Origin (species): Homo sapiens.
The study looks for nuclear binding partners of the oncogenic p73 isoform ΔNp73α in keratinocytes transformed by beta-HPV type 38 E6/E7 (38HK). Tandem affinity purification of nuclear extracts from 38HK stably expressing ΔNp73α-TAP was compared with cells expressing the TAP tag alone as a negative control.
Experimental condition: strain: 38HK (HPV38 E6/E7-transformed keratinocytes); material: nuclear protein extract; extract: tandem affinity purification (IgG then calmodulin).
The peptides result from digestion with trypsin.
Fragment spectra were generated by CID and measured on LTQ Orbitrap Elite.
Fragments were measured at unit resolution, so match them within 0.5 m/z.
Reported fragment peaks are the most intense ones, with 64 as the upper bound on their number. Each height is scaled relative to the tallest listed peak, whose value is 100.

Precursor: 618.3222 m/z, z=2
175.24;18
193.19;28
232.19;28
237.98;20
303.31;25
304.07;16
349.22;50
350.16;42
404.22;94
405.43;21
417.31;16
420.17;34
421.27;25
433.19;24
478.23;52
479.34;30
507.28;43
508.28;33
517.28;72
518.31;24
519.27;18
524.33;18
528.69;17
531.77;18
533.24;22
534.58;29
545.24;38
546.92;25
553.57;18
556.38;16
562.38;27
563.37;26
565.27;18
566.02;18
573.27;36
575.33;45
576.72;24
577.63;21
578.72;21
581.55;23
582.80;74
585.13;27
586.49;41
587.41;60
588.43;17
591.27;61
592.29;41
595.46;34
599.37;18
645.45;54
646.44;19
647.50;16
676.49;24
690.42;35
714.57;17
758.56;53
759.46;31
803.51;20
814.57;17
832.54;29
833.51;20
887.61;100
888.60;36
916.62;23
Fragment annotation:
m/z 175.24: y1
m/z 232.19: y2
m/z 303.31: y3
m/z 404.22: y4
m/z 517.28: y5
m/z 645.45: y6
m/z 758.56: y7
m/z 887.61: y8
m/z 349.22: b2
m/z 478.23: b3
m/z 591.27: b4
m/z 832.54: b6
m/z 573.27: b4-18
m/z 814.57: b6-18
m/z 193.19: a1
m/z 518.31: y5 13C
m/z 646.44: y6 13C
m/z 759.46: y7 13C
m/z 833.51: b6 13C
m/z 888.60: y8 13C
Top candidate: (+57.02)-YQELQITAGR [good, 90%]
Monoisotopic mass: 1234.6306 Da
Share of listed intensity explained: 41%
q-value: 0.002
Protein match: Keratin, type II cytoskeletal 1b (KRT77, Q7Z794)
Residues: 361-370